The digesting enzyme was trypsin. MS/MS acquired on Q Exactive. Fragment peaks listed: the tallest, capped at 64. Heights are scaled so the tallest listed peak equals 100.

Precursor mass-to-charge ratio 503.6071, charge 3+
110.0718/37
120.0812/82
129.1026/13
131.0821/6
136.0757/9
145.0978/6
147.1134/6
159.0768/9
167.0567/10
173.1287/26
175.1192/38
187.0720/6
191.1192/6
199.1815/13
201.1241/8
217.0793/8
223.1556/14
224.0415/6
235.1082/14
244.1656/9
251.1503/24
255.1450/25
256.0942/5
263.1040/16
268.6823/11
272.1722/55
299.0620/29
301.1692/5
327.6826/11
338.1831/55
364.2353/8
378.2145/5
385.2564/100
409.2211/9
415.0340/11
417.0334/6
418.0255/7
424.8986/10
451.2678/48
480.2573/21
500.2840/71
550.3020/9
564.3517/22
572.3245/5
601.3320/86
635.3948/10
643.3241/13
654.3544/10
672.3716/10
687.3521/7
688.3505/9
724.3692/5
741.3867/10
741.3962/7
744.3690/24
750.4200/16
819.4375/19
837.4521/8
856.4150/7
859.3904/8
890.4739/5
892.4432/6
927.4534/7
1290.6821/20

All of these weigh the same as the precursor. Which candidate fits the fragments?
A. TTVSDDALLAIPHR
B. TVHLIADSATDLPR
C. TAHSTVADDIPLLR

B.

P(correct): 99%
Fragment assignments: {"imm. H": 110.0718, "internal SA-CO": 131.0821, "internal SA": 159.0768, "a2": 173.1287, "y1": 175.1192, "internal AD": 187.0720, "b2": 201.1241, "internal HL-CO": 223.1556, "internal HL": 251.1503, "y2-NH3": 255.1450, "y2": 272.1722, "y5²⁺": 301.1692, "y6-H2O²⁺": 327.6826, "b3": 338.1831, "internal HLI": 364.2353, "y3": 385.2564, "b4": 451.2678, "y4": 500.2840, "b5": 564.3517, "y5": 601.3320, "b6": 635.3948, "y6-H2O": 654.3544, "y6": 672.3716, "y7-H2O": 741.3867, "b7": 750.4200, "b8-H2O": 819.4375, "b8": 837.4521, "y8-H2O": 856.4150, "b9-H2O": 890.4739, "y9-H2O": 927.4534, "y12-H2O": 1290.6821}